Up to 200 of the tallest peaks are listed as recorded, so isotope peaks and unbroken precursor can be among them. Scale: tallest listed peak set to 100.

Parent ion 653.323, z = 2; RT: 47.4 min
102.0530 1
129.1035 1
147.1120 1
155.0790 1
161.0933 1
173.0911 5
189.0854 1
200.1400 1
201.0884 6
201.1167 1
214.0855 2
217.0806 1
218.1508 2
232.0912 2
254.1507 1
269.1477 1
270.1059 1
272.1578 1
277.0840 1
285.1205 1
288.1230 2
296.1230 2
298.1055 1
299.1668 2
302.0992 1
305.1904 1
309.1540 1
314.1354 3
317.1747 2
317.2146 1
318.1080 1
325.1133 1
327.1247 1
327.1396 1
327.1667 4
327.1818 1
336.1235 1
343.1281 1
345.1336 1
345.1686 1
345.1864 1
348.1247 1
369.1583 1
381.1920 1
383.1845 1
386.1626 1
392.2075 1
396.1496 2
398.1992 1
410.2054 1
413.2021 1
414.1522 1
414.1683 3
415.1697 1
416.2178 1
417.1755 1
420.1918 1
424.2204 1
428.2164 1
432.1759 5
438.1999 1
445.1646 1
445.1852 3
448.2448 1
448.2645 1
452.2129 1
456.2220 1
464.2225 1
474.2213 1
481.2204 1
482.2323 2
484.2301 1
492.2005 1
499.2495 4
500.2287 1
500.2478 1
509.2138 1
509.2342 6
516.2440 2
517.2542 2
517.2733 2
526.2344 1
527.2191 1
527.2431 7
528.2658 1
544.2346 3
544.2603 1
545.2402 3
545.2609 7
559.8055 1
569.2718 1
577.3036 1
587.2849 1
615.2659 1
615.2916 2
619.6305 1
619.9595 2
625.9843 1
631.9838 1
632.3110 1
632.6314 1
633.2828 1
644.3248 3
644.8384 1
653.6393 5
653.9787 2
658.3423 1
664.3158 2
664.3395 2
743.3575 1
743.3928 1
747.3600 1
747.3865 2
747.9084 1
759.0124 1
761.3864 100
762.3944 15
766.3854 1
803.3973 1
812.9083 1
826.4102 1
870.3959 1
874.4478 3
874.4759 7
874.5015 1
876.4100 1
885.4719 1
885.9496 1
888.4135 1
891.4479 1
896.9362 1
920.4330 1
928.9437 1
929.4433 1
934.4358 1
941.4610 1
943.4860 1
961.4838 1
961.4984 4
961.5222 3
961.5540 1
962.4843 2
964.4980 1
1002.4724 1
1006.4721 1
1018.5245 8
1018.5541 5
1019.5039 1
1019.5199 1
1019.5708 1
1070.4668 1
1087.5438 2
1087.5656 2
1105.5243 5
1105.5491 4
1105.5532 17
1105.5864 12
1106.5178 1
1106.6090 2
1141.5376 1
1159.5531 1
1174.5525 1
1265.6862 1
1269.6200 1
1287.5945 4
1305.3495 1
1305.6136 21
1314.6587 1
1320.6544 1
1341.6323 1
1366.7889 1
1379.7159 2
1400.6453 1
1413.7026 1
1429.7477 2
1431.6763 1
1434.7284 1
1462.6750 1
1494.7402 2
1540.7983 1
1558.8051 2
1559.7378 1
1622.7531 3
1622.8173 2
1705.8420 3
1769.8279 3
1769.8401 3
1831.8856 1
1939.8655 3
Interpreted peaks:
147.1120,y1 +K
218.1508,y2 +A
317.2146,y3 +V
448.2645,y4 +M
577.3036,y5 +E
664.3395,y6 +S
761.3864,y7 +P
381.1920,y7^2
874.4759,y8 +I
961.4984,y9 +S
1018.5245,y10 +G
1105.5532,y11 +S
201.0884,b2 +AE
288.1230,b3 +S
345.1336,b4 +G
432.1759,b5 +S
545.2609,b6 +I
1159.5531,b12
129.1035,y1-18
200.1400,y2-18
743.3928,y7-18
943.4860,y9-18
1087.5438,y11-18
270.1059,b3-18
327.1247,b4-18
414.1683,b5-18
527.2431,b6-18
1070.4668,b11-18
1141.5376,b12-18
173.0911,a2
644.3248,precursor-18^2
217.0806,ES internal
296.1230,PSE-18 internal
314.1354,PSE internal
348.1247,SEM internal
415.1697,b5-18+i
762.3944,y7+i
1019.5199,y10+i
Best hit: AESGSIPSEMVAK
Probability: 0.99
Modifications: none; Elemental formula: C54H92N14O21S; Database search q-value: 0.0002; From protein: Programmed cell death 6-interacting protein (D915_006038, A0A4E0RX62); Residues: 132-144; Organism: Fasciola hepatica; Measured neutral mass: 1304.631 Da; Residues whose order the peaks leave open: A1-E2

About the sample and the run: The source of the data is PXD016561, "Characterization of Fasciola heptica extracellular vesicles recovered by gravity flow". Organism of origin: Fasciola hepatica. Proteolysis: trypsin.